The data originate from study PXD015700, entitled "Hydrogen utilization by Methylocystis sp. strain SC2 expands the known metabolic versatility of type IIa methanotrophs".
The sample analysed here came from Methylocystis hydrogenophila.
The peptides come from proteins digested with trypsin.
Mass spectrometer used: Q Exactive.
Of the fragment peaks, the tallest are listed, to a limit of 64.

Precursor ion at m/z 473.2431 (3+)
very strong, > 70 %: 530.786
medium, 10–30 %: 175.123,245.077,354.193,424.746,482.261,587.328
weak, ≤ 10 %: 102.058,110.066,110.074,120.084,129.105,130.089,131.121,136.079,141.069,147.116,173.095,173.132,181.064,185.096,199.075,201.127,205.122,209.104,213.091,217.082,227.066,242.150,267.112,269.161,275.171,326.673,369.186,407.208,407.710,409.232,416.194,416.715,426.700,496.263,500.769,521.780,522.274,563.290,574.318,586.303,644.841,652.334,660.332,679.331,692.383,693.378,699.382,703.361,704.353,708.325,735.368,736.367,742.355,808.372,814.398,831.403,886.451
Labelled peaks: 217.082 -> a2, 227.066 -> b2-H2O, 245.077 -> b2, 354.193 -> y9³⁺, 369.186 -> internal PDR, 409.232 -> y3, 424.746 -> y7²⁺, 482.261 -> y8²⁺, 496.263 -> y4, 521.780 -> y9-H2O²⁺, 522.274 -> y9-NH3²⁺, 530.786 -> y9²⁺, 587.328 -> y10²⁺, 644.841 -> y11²⁺, 692.383 -> y6, 708.325 -> b6-H2O
Plausible peptides:
1. EDLPDRPVSPHR, 0.99
Molecular formula: C60H96N20O20
Precursor mass error: -2.5 ppm
Intensity explained: 63%
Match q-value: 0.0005
Residues the ladder does not order: P7-V8, P10-R12